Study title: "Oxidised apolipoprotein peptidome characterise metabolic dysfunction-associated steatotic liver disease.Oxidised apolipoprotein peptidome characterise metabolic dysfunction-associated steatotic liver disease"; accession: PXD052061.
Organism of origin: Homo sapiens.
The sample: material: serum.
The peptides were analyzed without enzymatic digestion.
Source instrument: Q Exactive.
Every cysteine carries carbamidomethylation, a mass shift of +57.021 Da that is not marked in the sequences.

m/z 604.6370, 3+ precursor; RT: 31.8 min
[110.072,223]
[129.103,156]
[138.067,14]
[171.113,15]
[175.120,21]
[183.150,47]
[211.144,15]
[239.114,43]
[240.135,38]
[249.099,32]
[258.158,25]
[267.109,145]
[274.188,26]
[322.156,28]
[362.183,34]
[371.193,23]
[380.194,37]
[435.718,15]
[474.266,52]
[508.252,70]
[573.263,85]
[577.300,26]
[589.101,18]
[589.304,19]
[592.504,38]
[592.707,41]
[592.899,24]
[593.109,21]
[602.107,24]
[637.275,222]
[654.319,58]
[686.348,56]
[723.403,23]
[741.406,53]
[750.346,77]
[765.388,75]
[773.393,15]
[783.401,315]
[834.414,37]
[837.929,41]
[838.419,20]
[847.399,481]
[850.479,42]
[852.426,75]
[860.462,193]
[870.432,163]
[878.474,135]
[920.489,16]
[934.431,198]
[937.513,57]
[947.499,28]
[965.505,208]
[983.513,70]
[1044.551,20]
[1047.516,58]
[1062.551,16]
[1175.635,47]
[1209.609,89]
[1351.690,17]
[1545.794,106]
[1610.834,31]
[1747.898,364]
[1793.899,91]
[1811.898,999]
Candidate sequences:
- HELQEKLSPLGEEM(ox)R (99%)
Chemical formula: C76H126N22O27S
Calculated monoisotopic mass: 1810.8883 Da
Cleavages seen: 11 of 14
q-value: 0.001
Species: Homo sapiens
Neutral mass: 1810.889 Da
Order taken from the database: E5-K6, G11-E13
Peak identities: 1811.898 is parent+, 847.399 is y(7)+, 783.401 is y(7)-CH4SO+, 110.072 is Imm-H, 965.505 is b(8)+, 934.431 is y(8)+, 860.462 is b(7)-H2O+, 870.432 is y(8)-CH4SO+, 267.109 is b(2)+, 878.474 is b(7)+, 1545.794 is y(13)+, 573.263 is y(5)-CH4SO+, 750.346 is y(6)+, 765.388 is b(6)+, 508.252 is b(4)+, 983.513 is y(9)-CH4SO+, 1047.516 is y(9)+, 937.513 is a(8)+, 686.348 is y(6)-CH4SO+, 1175.635 is b(10)+, 239.114 is a(2)+, 850.479 is a(7)+, 837.929 is y(14)++, 380.194 is b(3)+, 362.183 is b(3)-H2O+, 249.099 is b(2)-H2O+, 1610.834 is y(14)-CH4SO+, 947.499 is b(8)-H2O+, 322.156 is y(2)+, 258.158 is y(2)-CH4SO+, 371.193 is int ELQ, 175.120 is y(1)+, 1044.551 is b(9)-H2O+, 1062.551 is b(9)+